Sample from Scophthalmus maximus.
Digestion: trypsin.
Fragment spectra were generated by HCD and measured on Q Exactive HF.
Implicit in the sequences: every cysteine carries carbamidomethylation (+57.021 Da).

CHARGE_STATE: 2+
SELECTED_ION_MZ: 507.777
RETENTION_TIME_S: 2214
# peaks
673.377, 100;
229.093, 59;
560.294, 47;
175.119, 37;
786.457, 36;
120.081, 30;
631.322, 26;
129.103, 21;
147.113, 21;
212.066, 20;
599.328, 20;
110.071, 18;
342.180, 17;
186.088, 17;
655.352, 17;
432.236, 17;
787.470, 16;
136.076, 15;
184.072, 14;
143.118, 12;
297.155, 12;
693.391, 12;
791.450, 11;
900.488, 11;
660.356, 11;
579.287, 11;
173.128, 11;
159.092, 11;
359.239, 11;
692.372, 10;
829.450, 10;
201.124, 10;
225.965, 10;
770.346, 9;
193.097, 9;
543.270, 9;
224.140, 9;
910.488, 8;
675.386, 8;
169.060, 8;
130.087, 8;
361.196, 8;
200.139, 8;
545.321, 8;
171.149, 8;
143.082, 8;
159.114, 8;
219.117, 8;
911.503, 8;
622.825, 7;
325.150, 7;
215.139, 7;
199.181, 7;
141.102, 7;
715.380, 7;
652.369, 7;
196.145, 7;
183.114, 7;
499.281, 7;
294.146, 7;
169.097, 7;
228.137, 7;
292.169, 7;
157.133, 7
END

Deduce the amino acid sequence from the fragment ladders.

Neutral mass 1013.539 Da (precursor m/z 507.777, 2+).

The y series is read from the C-terminus and starts from water plus a proton (19.018):
y1 175.119: +156.101 = R
y2 361.196: +186.077 = W
y3 432.236: +71.040 = A
y4 560.294: +128.058 = Q
y5 673.377: +113.083 = L/I
y6 786.457: +113.080 = L/I
From the end of the y ladder to the whole peptide (MH+): 228.09 = possibly M + P, or N + N (order not shown)

With a proton (1.007) as the starting point, the b ladder from the N-terminus reads:
b2 229.093: +228.086 = possibly M + P, or N + N (order not shown)
b3 342.180: +113.087 = L/I

That gives [228.086 Da]LLQAWR; these steps do not settle the rest. Mass does not tell L from I, so L stands for either.

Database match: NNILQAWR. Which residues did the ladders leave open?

NN accounts for the 228.086 gap (calc. 228.086).
Peptide mass: 1013.541 Da (calculated).

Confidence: 0.99
Fragment ions:
* 159.092 = imm. W
* 175.119 = y1
* 212.066 = b2-NH3
* 229.093 = b2
* 325.150 = b3-NH3
* 342.180 = b3
* 361.196 = y2
* 432.236 = y3
* 543.270 = y4-NH3
* 560.294 = y4
* 673.377 = y5
* 786.457 = y6